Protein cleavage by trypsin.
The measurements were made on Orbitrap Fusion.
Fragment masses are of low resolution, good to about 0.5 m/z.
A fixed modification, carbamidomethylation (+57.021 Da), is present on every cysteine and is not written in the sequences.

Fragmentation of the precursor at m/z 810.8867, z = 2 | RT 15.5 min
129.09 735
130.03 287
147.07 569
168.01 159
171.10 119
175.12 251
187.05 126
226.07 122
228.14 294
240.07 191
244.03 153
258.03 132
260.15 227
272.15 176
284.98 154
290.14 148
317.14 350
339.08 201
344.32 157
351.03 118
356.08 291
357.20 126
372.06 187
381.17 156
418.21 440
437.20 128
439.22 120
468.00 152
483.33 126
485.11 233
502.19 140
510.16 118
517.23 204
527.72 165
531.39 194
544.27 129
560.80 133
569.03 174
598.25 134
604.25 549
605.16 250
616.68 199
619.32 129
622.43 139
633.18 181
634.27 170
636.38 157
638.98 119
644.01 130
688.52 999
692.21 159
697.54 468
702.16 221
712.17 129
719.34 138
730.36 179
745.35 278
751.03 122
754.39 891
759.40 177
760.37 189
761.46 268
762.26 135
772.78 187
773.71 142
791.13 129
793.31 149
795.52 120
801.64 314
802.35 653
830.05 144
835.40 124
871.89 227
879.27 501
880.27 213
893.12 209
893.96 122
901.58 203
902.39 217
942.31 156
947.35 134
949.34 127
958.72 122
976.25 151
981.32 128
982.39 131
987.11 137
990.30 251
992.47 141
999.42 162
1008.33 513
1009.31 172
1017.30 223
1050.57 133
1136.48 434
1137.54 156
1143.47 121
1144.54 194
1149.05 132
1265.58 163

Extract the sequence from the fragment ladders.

At charge 2+, a precursor m/z of 810.8867 gives a neutral mass of 1619.759 Da.

The y series goes from the C-terminus, and its starting value is water plus a proton (19.018):
y1 147.07: +128.05 = K/Q
y2 260.15: +113.08 = L/I
y3 317.14: +56.99 = G
y4 418.21: +101.07 = T
y5 604.25: +186.04 = W
y6 719.34: +115.09 = D
y7 879.27: +159.93 = C(+57.02)
y8 1008.33: +129.06 = E
y9 1136.48: +128.15 = K/Q
y10 1265.58: +129.10 = E
The gap from the last y ion to the whole peptide (MH+) is 355.19, which corresponds to an unresolved gap

Stepping through the b ions from the N-terminus, beginning from a proton (1.007):
b2 228.14: +227.13 = perhaps A + R, or K/Q + V, or L/I + N (order unknown)
b3 356.08: +127.94 = K/Q
b4 485.11: +129.03 = E
b 902.39: +417.28 = an unresolved gap
b 1017.30: +114.91 = D

Result: {227.13}(K/Q)E(K/Q)ECDWTGL(K/Q), incomplete where a mass is shown. L stands for leucine or isoleucine, which have the same mass.

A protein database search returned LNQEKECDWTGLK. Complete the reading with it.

Gap 227.13 -> LN (227.127)
The whole peptide comes to 1619.761 Da, against 1619.759 measured.

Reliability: 99%
Ion assignments:
y1-H2O	129.09
y1	147.07
b2	228.14
y2	260.15
y3	317.14
b3-NH3	339.08
b3	356.08
y4	418.21
b4	485.11
y5	604.25
y5 M+1	605.16
y10²⁺	633.18
y11²⁺	697.54
y6	719.34
y12²⁺	754.39
prec-H2O²⁺	802.35
y7	879.27
y7 M+1	880.27
b7	902.39
b8-H2O	999.42
y8	1008.33
y8 M+1	1009.31
b8	1017.30
y9	1136.48
y9 M+1	1137.54
y10	1265.58